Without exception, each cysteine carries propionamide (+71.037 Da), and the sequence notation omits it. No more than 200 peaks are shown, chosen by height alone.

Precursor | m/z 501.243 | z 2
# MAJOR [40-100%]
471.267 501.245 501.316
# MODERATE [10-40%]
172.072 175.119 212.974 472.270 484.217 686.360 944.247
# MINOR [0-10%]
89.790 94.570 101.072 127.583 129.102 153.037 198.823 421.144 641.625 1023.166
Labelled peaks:
175.119 y1 +R
471.267 y5
686.360 y7 +SQ
172.072 b2 +GN
501.245 p++
101.072 imm(Q)
472.270 y5 iso1
Best hit: GNGSSQPGAAR (90%)
Formula: C38H64N16O16
Monoisotopic mass: 1000.4686 Da
Matched intensity: 61%
Backbone bonds with an ion: 4 of 10
Protein match: Ras-related protein Rab-21 (RAB21, Q17R06)
Species: Bos taurus

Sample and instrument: Taxonomy: Bos taurus. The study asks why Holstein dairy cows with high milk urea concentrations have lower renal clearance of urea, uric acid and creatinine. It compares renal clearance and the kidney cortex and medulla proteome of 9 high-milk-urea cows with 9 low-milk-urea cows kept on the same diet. Recorded for this sample: strain: German Holstein; material: kidney cortex and medulla; medium: total mixed ration, 15% crude protein. Cleavage enzyme: trypsin. Note that the instrument was Q Exactive HF.